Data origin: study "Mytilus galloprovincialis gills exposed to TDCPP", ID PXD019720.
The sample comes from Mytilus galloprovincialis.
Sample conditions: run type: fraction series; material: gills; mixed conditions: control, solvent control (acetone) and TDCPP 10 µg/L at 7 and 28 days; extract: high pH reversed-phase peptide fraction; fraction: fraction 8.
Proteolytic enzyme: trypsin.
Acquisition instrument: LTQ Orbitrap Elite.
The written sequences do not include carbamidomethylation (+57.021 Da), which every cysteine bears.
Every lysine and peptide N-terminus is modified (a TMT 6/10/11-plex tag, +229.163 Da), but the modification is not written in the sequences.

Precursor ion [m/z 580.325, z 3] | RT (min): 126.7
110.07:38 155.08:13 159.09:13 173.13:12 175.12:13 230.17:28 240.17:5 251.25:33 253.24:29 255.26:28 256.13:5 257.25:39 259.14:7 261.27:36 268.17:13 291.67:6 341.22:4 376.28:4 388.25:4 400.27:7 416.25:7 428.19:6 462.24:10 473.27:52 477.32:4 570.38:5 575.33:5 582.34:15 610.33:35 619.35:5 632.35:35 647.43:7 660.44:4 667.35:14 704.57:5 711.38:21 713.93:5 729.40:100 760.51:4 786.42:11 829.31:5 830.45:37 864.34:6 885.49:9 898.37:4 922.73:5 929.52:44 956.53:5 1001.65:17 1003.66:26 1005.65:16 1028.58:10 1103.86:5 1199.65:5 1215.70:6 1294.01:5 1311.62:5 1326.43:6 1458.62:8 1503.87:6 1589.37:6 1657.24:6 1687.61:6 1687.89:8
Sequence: WGHTVVTPGIWTR
Assignment confidence: confident
Molecular formula: C79[13C]4H124N21[15N]O19
Bond coverage: 11 of 12
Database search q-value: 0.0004
Protein's organism: Mytilus galloprovincialis
Measured neutral mass: 1737.953 Da
Order not fixed by the main ion series: W11-T12
Peak identities: H immonium 110.07, int PG 155.08, W immonium 159.09, y1 175.12, tag ion 230.17, int TPG 256.13, y2-NH3 259.14, int PGI 268.17, a1 388.25, b1 416.25, y3 462.24, b2 473.27, y4 575.33, a3 582.34, b3 610.33, y5 632.35, b4 711.38, y6 729.40, y7 830.45, y8 929.52, y9 1028.58